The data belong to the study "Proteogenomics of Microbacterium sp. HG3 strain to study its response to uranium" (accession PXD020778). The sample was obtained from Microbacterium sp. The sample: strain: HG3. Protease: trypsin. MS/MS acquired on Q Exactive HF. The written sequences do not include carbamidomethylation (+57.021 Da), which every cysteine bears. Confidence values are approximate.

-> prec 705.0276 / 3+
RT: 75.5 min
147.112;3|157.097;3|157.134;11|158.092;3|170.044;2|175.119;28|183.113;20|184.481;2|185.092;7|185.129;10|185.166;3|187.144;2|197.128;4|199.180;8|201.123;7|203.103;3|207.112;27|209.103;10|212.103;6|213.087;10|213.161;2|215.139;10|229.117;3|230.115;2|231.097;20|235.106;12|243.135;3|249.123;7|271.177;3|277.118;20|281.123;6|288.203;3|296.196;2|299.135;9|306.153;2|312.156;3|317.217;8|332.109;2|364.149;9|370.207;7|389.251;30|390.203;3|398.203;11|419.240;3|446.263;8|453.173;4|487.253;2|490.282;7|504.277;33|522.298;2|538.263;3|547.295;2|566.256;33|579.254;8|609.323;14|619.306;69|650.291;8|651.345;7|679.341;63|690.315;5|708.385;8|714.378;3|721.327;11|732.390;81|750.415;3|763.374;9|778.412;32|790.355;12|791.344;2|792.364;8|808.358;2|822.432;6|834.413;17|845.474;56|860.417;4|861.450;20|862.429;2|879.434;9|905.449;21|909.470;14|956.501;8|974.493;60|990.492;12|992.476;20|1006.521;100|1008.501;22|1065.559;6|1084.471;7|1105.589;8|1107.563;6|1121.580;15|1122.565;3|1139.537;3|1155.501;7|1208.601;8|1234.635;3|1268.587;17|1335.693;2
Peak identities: [(147.11, "y1+"), (317.22, "y3+"), (446.26, "y4+"), (609.32, "y5+"), (708.39, "y6+"), (822.43, "y7+"), (909.47, "y8+"), (1006.52, "y9+"), (1105.59, "y10+"), (1234.64, "y11+"), (1335.69, "y12+"), (209.10, "b2+"), (453.17, "b4+"), (566.26, "b5+"), (679.34, "b6+"), (778.41, "b7+"), (1008.50, "b9+"), (1107.56, "b10+"), (834.41, "b15++"), (861.45, "b8-H2O+"), (990.49, "b9-H2O+"), (538.26, "a5+"), (651.35, "a6+"), (750.42, "a7+"), (281.12, "internal-PSN-H2O"), (299.14, "internal-PSN"), (398.20, "internal-VPSN")]
Best candidate: HAEDLLVTEVPSNVYEGLK (0.90)
Formula: C94H149N23O32; Precursor mass error: -6.1 ppm; Explained intensity: 35%
Further peaks fit a co-eluting peptide: IAPHAGTDAASFELLDDTLR (3+), giving y1+ 175.12, b2+ 185.13, y2+ 288.20, y3+ 389.25, b4+ 419.24, y4+ 504.28, b6+ 547.30, y5+ 619.31, y6+ 732.39, b8+ 763.37, y7+ 845.47, b10+ 905.45, b11+ 992.48, y9+ 1121.58, b13+ 1268.59